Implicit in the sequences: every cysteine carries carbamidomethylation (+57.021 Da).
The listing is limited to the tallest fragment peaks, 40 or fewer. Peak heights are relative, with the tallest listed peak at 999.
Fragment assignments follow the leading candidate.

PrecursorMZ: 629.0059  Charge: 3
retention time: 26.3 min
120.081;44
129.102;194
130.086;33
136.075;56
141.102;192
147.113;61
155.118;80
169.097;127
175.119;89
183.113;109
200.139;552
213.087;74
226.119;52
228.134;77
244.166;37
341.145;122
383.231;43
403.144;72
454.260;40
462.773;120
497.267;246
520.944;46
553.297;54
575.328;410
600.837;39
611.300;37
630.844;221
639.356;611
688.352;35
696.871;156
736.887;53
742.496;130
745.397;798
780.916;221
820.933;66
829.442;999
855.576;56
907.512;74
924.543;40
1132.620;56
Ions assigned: 175.12 (y1 +R); 924.54 (y8); 462.77 (y8^2); 575.33 (y10^2 +PQ); 639.36 (y11^2 +Q); 696.87 (y12^2 +D); 745.40 (y13^2 +P); 780.92 (y14^2 +A); 520.94 (y14^3); 829.44 (y15^2 +P); 553.30 (y15^3); 228.13 (b2 +NL); 907.51 (y8-17); 454.26 (y8-17^2); 1132.62 (y10-17); 630.84 (y11-17^2); 688.35 (y12-17^2); 736.89 (y13-17^2); 820.93 (y15-17^2); 200.14 (a2); 141.10 (int(PA-28)); 169.10 (int(PA)); 213.09 (int(PD)); 226.12 (int(QP)); 341.15 (int(PDQ))
Peptide: NLPAPDQPQPPLQRGTR (0.99)
Modifications: none
Elemental formula: C81H133N27O25
Precursor mass error: -0.4 ppm
Explained intensity: 81%
Bonds covered: 8 of 16
Neutral mass: 1883.996 Da
Stretches of unproven order: N1-L2, P8-Q9, P10-T16

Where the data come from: Experimental condition: run type: standard. MS/MS fragmentation: HCD. These are synthetic peptides, not a digest.